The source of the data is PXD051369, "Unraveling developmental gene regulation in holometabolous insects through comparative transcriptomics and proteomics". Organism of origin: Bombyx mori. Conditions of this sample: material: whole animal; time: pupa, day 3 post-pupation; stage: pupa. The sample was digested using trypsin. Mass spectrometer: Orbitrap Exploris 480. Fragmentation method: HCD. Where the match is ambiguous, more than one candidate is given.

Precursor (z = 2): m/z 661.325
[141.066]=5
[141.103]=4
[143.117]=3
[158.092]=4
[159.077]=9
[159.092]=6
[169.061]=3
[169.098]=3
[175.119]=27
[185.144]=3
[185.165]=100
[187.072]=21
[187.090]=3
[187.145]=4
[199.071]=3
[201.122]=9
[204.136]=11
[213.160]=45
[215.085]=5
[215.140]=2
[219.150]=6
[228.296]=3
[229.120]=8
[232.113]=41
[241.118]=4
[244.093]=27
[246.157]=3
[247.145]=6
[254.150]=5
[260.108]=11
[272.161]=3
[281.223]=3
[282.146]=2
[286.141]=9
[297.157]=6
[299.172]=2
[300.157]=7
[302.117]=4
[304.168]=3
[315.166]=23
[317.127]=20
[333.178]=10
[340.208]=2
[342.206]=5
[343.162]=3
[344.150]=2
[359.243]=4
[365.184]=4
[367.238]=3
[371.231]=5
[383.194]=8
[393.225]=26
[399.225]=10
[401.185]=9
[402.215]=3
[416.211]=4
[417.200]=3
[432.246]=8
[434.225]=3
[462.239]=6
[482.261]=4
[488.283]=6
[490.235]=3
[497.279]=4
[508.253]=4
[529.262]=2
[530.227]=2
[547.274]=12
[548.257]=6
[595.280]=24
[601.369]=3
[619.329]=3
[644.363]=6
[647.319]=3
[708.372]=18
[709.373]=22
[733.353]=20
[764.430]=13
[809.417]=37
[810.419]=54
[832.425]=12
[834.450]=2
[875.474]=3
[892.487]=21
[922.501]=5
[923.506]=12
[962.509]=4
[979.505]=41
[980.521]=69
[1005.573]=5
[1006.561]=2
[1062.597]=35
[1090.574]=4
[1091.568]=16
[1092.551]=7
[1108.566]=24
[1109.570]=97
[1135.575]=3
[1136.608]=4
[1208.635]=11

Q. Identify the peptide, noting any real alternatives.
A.
1. GEGVFVWDVEGK	secure

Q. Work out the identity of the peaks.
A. y2+ = 204.136, y3+ = 333.178, y4+ = 432.246, y5+ = 547.274, y6+ = 733.353, y7+ = 832.425, y10+ = 1135.575, b2+ = 187.072, b3+ = 244.093, b4+ = 343.162, b5+ = 490.235, y3-H2O+ = 315.166, y5-H2O+ = 529.262, b2-H2O+ = 169.061, a2+ = 159.077, a5+ = 462.239, imm. W = 159.092

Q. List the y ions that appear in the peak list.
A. y2, y3, y4, y5, y6, y7 and y10.

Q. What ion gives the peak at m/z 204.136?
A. Peak m/z 204.136 -> y2+: the last 2 residues (GK), charge 1+.

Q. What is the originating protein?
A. Ornithine aminotransferase (101738901, A0A8R2ASW3), residues 33 to 44.